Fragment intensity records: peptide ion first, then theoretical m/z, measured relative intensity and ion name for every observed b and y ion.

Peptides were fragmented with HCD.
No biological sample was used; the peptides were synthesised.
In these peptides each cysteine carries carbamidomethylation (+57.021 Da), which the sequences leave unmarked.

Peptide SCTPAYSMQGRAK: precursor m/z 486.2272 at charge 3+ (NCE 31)
147.113|2.7 = y1
216.140|0.3 = y4++
218.150|1.4 = y2
248.070|22.4 = b2
280.169|0.8 = y5++
345.689|1.8 = y6++
349.118|5.0 = b3
374.251|0.7 = y3
389.205|4.3 = y7++
431.272|12.0 = y4
470.737|14.6 = y8++
506.256|14.6 = y9++
517.208|1.6 = b5
554.782|100.0 = y10++
559.331|16.7 = y5
605.306|52.4 = y11++
680.271|0.5 = b6
685.321|2.0 = y12++
690.372|10.3 = y6
767.303|0.4 = b7
777.404|21.6 = y7
940.467|16.5 = y8
1011.504|10.2 = y9
1108.557|1.9 = y10

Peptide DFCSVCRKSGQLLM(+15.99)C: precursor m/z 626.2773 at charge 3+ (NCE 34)
179.048|100.0 = y1
263.103|11.6 = b2
326.084|26.5 = y2
423.133|6.4 = b3
439.168|2.3 = y3
510.165|1.5 = b4
552.252|0.6 = y4
570.750|0.6 = b9++
663.290|4.3 = b11++
684.333|1.1 = y11++
719.832|6.9 = b12++
727.849|2.9 = y12++
776.374|7.9 = b13++
807.865|3.4 = y13++

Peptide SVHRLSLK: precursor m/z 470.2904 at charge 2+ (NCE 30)
147.113|100.0 = y1
187.108|12.8 = b2
260.197|19.8 = y2
324.167|8.4 = b3
340.696|23.4 = b6++
347.229|7.9 = y3
377.240|83.9 = y6++
397.238|7.5 = b7++
426.774|16.6 = y7++
480.268|9.5 = b4
593.352|6.5 = b5
616.414|17.1 = y5
680.384|27.1 = b6
753.473|62.8 = y6
793.468|52.4 = b7

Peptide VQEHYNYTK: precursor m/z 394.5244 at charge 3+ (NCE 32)
147.113|100.0 = y1
228.134|14.1 = b2
248.160|91.8 = y2
357.177|1.6 = b3
386.175|4.7 = b6++
411.224|38.8 = y3
413.198|73.5 = y6++
477.719|5.4 = y7++
494.236|7.2 = b4
518.230|1.5 = b8++
525.267|54.1 = y4
541.749|3.5 = y8++
688.330|88.2 = y5
771.342|6.2 = b6
825.389|33.7 = y6
954.432|3.1 = y7

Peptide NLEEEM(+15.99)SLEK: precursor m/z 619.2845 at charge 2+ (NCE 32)
147.113|15.9 = y1
228.134|71.8 = b2
276.155|15.9 = y2
312.157|3.8 = y5++
357.177|28.2 = b3
376.678|0.5 = y6++
389.239|9.9 = y3
441.200|2.4 = y7++
476.271|23.9 = y4
486.219|2.4 = b4
505.721|0.6 = y8++
562.263|3.0 = y9++
615.262|1.2 = b5
623.307|20.3 = y5
752.349|27.7 = y6
881.392|63.7 = y7
962.414|0.4 = b8
1010.435|100.0 = y8
1123.519|2.5 = y9

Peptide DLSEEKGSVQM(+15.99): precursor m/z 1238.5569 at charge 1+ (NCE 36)
166.053|3.8 = y1
229.118|59.3 = b2
294.112|32.8 = y2
316.150|44.3 = b3
393.180|5.8 = y3
445.193|43.4 = b4
537.234|9.7 = y5
574.235|76.8 = b5
665.329|61.6 = y6
702.330|22.9 = b6
759.352|97.3 = b7
794.371|22.5 = y7
846.384|100.0 = b8
923.414|6.3 = y8
945.452|57.5 = b9
1010.446|13.6 = y9
1073.511|29.4 = b10
1123.530|7.3 = y10

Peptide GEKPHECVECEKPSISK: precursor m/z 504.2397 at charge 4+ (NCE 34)
147.113|34.2 = y1
187.071|22.3 = b2
234.145|43.5 = y2
266.160|21.6 = y5++
275.143|8.5 = b5++
315.166|3.6 = b3
330.208|3.5 = y6++
339.664|8.2 = b6++
347.229|10.3 = y3
419.679|13.8 = b7++
434.261|17.4 = y4
469.213|10.7 = b8++
474.745|13.4 = y8++
495.215|5.9 = b12+++
531.314|100.0 = y5
533.735|25.8 = b9++
534.913|14.9 = y13+++
539.266|7.7 = y9++
549.278|16.7 = b5
556.577|5.5 = b14+++
567.264|35.6 = y14+++
588.800|10.4 = y10++
609.962|25.6 = y15+++
613.750|15.3 = b10++
659.409|5.3 = y6
668.815|13.5 = y11++
678.271|17.3 = b11++
733.337|10.7 = y12++
801.866|10.5 = y13++
834.361|4.9 = b14++
850.393|9.1 = y14++
937.420|5.2 = b8
948.482|9.0 = y8
1066.462|8.3 = b9
1077.525|4.3 = y9
1355.536|4.2 = b11

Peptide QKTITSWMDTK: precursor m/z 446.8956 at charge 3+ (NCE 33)
147.113|34.5 = y1
247.618|1.1 = y4++
248.160|100.0 = y2
257.161|4.1 = b2
340.657|1.1 = y5++
358.208|9.7 = b3
363.187|40.4 = y3
423.229|1.8 = b7++
471.293|1.1 = b4
494.228|75.3 = y4
659.372|1.2 = b6
680.307|40.8 = y5
767.339|38.5 = y6
868.387|10.4 = y7
981.471|1.6 = y8
1082.519|1.0 = y9

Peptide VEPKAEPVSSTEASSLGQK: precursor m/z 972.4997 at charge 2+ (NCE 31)
147.113|3.5 = y1
229.118|5.1 = b2
332.193|9.6 = y3
445.277|4.6 = y4
525.303|11.0 = b5
532.309|3.4 = y5
619.341|4.1 = y6
654.346|29.0 = b6
690.378|4.1 = y7
858.444|100.0 = y17++
1007.500|5.8 = y10
1094.532|12.2 = y11
1290.654|53.7 = y13
1490.733|9.0 = y15

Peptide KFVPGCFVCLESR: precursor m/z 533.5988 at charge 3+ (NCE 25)
175.119|1.6 = y1
236.650|0.4 = b4++
252.642|1.7 = y4++
262.151|9.3 = y2
265.160|0.7 = b5++
276.171|1.2 = b2
332.658|15.1 = y5++
345.176|5.6 = b6++
375.239|26.0 = b3
382.192|7.2 = y6++
391.194|17.2 = y3
418.710|6.0 = b7++
455.726|2.4 = y7++
468.244|3.8 = b8++
472.292|1.4 = b4
504.278|26.4 = y4
529.313|4.2 = b5
535.742|2.0 = y8++
548.259|2.4 = b9++
564.252|0.3 = y9++
604.801|1.1 = b10++
612.779|43.3 = y10++
662.313|1.3 = y11++
664.308|100.0 = y5
669.323|0.4 = b11++
689.344|27.4 = b6
763.377|23.7 = y6
836.412|36.4 = b7
910.445|7.5 = y7
935.481|9.0 = b8
1070.476|0.6 = y8
1095.511|2.5 = b9
1127.497|0.6 = y9
1208.595|0.2 = b10

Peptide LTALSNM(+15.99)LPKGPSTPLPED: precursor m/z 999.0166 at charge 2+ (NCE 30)
134.045|0.2 = y1
215.139|2.1 = b2
263.087|5.2 = y2
286.176|3.9 = b3
360.140|100.0 = y3
399.260|1.7 = b4
473.224|1.8 = y4
486.292|1.2 = b5
570.277|9.6 = y5
600.335|0.7 = b6
620.342|0.3 = b12++
671.325|1.2 = y6
714.382|0.4 = b14++
747.371|4.1 = b7
762.908|0.4 = b15++
855.409|1.1 = y8
860.455|3.5 = b8
912.431|2.0 = y9
957.507|0.3 = b9
1040.526|0.9 = y10
1085.602|0.3 = b10
1137.579|10.5 = y11
1142.624|1.4 = b11
1250.663|2.1 = y12
1326.709|0.4 = b13
1397.698|0.8 = y13
1427.756|2.1 = b14
1511.741|0.8 = y14
1598.773|1.4 = y15
1637.893|3.8 = b16

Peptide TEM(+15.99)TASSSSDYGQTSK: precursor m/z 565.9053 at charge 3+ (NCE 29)
231.098|46.8 = b2
342.172|41.3 = y6++
520.273|100.0 = y5
637.250|52.5 = b6
683.336|71.7 = y6
798.363|49.0 = y7